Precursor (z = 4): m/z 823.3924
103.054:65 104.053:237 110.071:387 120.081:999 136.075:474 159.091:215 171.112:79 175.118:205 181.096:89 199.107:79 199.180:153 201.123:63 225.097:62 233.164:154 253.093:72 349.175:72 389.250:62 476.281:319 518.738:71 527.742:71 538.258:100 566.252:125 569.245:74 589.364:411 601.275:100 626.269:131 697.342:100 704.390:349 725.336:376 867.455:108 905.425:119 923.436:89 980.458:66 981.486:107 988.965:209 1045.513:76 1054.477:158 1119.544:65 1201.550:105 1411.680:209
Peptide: C[+57.0215]TGLHGVPTMFIAELDHPDFANYDLSTLR (99%)
Elemental formula: C146H220N38O45S2
Mass error: -4.0 ppm
Explained intensity: 85%
Bond coverage: 14 of 28
Measured neutral mass: 3289.540 Da
Ions assigned:
| m/z | ion |
|---|---|
| 104.053 | M immonium |
| 110.071 | H immonium |
| 120.081 | F immonium |
| 136.075 | Y immonium |
| 171.112 | internal-GL |
| 175.118 | y1 |
| 181.096 | internal-PT-H2O |
| 199.107 | internal-PT |
| 201.123 | internal-LS |
| 225.097 | internal-DH-CO |
| 253.093 | internal-DH |
| 389.250 | y3 |
| 476.281 | y4 |
| 518.738 | b10-H2O^2+ |
| 527.742 | b10^2+ |
| 569.245 | b5 |
| 589.364 | y5 |
| 601.275 | b11^2+ |
| 626.269 | b6 |
| 697.342 | y18^3+ |
| 704.390 | y6 |
| 725.336 | b7 |
| 867.455 | y7 |
| 905.425 | b9-H2O |
| 923.436 | b9 |
| 980.458 | y17-NH3^2+ |
| 988.965 | b18^2+ |
| 1045.513 | y18^2+ |
| 1054.477 | b10 |
| 1201.550 | b11 |
| 1411.680 | y12 |

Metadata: The digest was prepared with trypsin. Acquisition details: instrument Q Exactive, fragmentation HCD.